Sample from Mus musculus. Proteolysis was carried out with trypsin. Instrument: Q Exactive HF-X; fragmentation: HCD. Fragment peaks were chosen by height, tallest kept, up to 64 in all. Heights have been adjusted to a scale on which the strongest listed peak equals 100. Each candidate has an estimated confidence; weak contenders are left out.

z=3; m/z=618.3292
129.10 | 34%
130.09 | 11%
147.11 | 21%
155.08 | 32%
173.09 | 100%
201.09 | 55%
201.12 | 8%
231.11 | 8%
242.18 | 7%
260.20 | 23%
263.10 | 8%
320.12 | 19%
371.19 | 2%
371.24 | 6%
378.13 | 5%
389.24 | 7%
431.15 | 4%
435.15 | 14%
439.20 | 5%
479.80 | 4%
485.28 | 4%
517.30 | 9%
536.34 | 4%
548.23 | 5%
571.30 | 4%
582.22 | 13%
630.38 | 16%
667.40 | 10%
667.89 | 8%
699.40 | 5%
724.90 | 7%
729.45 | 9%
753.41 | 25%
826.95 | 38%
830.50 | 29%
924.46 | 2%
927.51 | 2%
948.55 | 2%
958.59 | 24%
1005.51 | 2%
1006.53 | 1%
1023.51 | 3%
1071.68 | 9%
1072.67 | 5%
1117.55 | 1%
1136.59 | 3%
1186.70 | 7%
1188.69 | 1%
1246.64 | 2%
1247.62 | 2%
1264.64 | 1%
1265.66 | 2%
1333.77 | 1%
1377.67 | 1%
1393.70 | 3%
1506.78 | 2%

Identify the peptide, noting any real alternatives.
{"AEFGDFDIKTVLQEIK": "99%"}

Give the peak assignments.
ion	m/z
a2	173.09
b2	201.09
y14 2+	826.95
y1-H2O	129.10
y7	830.50
y13 2+	753.41
y8	958.59
y2	260.20
y1	147.11
FGD internal	320.12
y5	630.38
GDFD internal	435.15
y1-NH3	130.09
y4	517.30
y6	729.45
y9	1071.68
DF internal	263.10
y3	389.24
y12 2+	724.90
y10	1186.70
y2-H2O	242.18
DFD internal	378.13
y8 2+	479.80
y9 2+	536.34
LQE internal	371.19
y11	1333.77

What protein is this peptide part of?
PHD finger protein 6 (Phf6, Q9D4J7), residues 258 to 273.

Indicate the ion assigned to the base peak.
The peak at m/z 173.09 is a2: the first 2 residues (AE), charge 1+, minus CO.